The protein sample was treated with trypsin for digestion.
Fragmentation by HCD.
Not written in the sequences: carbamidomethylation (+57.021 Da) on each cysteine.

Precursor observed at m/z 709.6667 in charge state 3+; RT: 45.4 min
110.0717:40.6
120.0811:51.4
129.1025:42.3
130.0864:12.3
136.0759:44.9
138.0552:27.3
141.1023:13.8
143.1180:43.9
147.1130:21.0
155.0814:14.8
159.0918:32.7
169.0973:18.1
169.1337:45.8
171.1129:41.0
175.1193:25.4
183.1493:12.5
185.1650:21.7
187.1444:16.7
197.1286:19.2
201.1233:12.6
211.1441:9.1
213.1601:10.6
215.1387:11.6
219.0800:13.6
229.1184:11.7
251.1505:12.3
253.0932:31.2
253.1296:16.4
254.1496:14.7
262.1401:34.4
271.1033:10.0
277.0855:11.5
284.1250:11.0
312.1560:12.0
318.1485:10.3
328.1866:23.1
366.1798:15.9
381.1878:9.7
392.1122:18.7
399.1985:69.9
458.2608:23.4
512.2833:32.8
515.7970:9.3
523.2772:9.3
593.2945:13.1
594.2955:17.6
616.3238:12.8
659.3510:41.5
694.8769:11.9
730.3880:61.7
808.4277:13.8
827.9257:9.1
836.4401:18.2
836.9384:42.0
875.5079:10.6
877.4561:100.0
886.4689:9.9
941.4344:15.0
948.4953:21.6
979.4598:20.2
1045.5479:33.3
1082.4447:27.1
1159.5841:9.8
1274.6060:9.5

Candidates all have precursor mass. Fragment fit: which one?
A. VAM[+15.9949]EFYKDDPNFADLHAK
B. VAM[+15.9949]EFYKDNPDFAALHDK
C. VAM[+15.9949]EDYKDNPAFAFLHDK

C: VAM[+15.9949]EDYKDNPAFAFLHDK.

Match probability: 0.99
Peak identities: 877.46 = y7, 399.20 = y3, 730.39 = y6, 120.08 = imm(F), 136.08 = imm(Y), 143.12 = a2, 129.10 = y1-H2O, 659.35 = y5, 171.11 = b2, 110.07 = imm(H), 262.14 = y2, 1045.55 = y9, 512.28 = y4, 253.09 = int(HD), 1082.44 = b9, 948.50 = y8, 147.11 = y1, 392.11 = int(M[+15.9949]ED), 169.10 = int(PA), 366.18 = int(FAF), 254.15 = b3-CH4SO, 141.10 = int(PA-CO), 219.08 = int(AM[+15.9949]), 130.09 = y1-NH3, 251.15 = int(LH), 277.09 = int(M[+15.9949]E), 318.15 = b3, 1159.58 = y10, 381.19 = y3-H2O, 1274.61 = y11, 523.28 = y9++